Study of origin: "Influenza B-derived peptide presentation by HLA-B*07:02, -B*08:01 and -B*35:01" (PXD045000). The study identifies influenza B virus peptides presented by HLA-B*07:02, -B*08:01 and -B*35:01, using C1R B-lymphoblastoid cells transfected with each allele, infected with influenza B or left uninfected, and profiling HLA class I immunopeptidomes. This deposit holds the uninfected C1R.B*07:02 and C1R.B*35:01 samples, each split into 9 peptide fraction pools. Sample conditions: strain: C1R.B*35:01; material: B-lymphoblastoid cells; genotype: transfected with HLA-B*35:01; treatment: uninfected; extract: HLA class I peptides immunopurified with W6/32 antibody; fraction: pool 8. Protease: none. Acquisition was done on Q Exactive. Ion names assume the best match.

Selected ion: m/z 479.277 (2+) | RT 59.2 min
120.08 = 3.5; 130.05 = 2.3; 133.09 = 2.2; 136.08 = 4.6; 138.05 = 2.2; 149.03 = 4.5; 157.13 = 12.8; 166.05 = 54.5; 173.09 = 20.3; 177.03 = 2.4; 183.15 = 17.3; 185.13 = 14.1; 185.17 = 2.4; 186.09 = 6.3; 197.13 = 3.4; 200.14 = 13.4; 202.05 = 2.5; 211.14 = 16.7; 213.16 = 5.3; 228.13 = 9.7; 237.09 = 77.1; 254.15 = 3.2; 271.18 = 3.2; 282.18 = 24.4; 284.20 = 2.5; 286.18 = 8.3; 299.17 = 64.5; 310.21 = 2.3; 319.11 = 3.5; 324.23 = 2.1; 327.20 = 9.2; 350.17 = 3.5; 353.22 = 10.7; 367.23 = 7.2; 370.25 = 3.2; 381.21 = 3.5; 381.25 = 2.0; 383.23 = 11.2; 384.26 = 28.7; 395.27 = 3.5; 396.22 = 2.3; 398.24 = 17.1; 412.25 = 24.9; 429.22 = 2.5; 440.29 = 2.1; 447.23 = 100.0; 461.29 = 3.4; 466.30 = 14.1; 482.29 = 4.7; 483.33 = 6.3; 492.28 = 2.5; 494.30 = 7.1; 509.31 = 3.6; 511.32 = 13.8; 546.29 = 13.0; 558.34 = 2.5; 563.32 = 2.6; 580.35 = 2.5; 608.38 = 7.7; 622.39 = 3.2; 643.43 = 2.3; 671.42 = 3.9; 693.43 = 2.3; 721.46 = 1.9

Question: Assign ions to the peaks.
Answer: 157.13 is a2; 166.05 is y1; 173.09 is y2-64; 183.15 is PI-28 internal; 185.13 is b2; 185.17 is IV-28 internal; 186.09 is AN internal; 197.13 is VP internal; 200.14 is NI-28 internal; 211.14 is PI internal; 213.16 is IV internal; 228.13 is NI internal; 237.09 is y2; 271.18 is a3; 282.18 is PIA internal; 286.18 is y3-64; 299.17 is b3; 310.21 is IVP internal; 327.20 is NIV internal; 350.17 is y3; 381.25 is VPIA internal; 383.23 is y4-64; 384.26 is a4; 398.24 is ANIV internal; 412.25 is b4; 429.22 is y4-18; 447.23 is y4; 482.29 is y5-64; 494.30 is b5-17; 511.32 is b5; 546.29 is y5; 608.38 is b6; 721.46 is b7

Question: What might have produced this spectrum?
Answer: LANIVPIAM[Oxidation]
Match probability: 99%

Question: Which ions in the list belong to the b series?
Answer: b2, b3, b4, b5, b6 and b7.

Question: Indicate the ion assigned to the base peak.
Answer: You are looking at y4 at m/z 447.23, which corresponds to the last 4 residues (PIAM), charge 1+.

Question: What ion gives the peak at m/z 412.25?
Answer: The annotation at m/z 412.25 is b4, which stands for the first 4 residues (LANI), charge 1+.

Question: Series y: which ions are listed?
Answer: y1, y2, y3, y4 and y5.